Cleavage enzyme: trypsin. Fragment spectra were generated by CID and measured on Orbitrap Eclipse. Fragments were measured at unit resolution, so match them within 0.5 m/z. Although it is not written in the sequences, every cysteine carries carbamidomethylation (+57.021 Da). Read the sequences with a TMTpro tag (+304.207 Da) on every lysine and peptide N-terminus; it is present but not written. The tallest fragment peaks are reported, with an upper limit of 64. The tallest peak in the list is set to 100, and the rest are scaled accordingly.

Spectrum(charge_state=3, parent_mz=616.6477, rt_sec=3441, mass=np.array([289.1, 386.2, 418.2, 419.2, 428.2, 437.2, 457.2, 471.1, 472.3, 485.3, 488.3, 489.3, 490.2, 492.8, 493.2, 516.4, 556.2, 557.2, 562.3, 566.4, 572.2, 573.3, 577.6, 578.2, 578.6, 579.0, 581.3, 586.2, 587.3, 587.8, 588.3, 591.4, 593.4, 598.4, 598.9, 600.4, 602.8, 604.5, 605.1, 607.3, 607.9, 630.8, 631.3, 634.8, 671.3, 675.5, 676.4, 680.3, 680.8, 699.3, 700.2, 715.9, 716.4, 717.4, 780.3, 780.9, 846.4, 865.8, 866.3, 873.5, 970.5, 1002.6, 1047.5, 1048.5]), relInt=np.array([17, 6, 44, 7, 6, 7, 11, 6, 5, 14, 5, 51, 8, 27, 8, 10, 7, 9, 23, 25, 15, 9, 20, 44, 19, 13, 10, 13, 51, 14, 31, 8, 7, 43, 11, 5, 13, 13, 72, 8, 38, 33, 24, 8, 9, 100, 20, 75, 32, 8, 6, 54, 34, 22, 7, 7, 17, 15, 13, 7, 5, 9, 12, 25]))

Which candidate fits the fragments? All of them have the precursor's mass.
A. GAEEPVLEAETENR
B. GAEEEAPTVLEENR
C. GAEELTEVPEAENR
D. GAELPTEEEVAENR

D, peptide GAELPTEEEVAENR.

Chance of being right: 0.99
Peak identities:
289.1  y2
418.2  y3
419.2  y3 13C
488.3  y8++
489.3  y4
490.2  y4 13C
492.8  b7-H2O++
562.3  b3
566.4  b8++
587.3  y10++
588.3  y5
630.8  b9++
634.8  y11-H2O++
671.3  b10-H2O++
675.5  b4
676.4  b4 13C
680.3  b10++
715.9  b11++
717.4  y6
780.3  b12++
846.4  y7
873.5  b6
1002.6  b7